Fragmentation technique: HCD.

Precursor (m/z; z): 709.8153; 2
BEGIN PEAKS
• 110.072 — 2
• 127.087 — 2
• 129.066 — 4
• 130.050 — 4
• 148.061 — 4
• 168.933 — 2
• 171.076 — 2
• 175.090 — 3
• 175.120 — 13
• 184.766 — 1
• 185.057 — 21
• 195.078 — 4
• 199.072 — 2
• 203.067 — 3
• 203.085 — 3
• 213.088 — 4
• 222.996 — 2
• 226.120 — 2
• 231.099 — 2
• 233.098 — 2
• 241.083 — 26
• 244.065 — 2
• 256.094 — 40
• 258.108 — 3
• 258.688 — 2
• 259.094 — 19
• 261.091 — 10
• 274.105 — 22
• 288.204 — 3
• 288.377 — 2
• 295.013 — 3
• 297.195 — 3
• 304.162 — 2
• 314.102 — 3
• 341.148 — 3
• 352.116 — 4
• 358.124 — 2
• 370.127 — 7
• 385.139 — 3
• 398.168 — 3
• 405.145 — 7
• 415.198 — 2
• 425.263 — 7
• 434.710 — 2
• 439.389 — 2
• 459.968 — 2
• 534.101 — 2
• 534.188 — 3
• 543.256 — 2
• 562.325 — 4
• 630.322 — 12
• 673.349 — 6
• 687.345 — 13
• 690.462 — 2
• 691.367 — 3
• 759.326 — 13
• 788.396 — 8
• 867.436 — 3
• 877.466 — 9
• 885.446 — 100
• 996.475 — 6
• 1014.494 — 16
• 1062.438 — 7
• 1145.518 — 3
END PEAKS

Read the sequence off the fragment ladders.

Charge 2+ and m/z 709.8153 put the neutral mass of the precursor at 1417.616 Da.

Reading from the C-terminal end, the y series starts at water plus a proton (19.018):
y1 175.120: +156.102 = R
y2 304.162: +129.042 = E
y(n) 630.322: +326.160 = unidentified residues
y(n) 687.345: +57.023 = G
y(n) 788.396: +101.051 = T
y(n) 885.446: +97.050 = P
y(n) 1014.494: +129.048 = E
Interval from the last y ion to the full peptide (MH+): 404.13 = unidentified residues

b series, N-terminal end first, starting from the mass of a proton (1.007):
b2 203.067: +202.060 = a gap that could be A + M, or D + S
b3 274.105: +71.038 = A
b4 405.145: +131.040 = M
b5 534.188: +129.043 = E

Result: (202.060 Da)AMEPTG(326.160 Da)ER, incomplete where a mass is shown.

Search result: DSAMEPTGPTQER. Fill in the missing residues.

DS weighs 202.059, for the gap of 202.060.
PTQ weighs 326.159, for the gap of 326.160.
The peptide's calculated mass is 1417.614 Da.

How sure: very high
Peak annotations: 175.090 -> internal-AM-CO; 175.120 -> y1; 185.057 -> b2-H2O; 203.067 -> b2; 203.085 -> internal-AM; 233.098 -> internal-ME-CO; 256.094 -> b3-H2O; 258.108 -> internal-QE; 261.091 -> internal-ME; 274.105 -> b3; 304.162 -> y2; 405.145 -> b4; 415.198 -> y3-NH3; 434.710 -> y8-NH3(2+); 534.188 -> b5; 630.322 -> y5; 687.345 -> y6; 788.396 -> y7; 867.436 -> y8-H2O; 885.446 -> y8; 996.475 -> y9-H2O; 1014.494 -> y9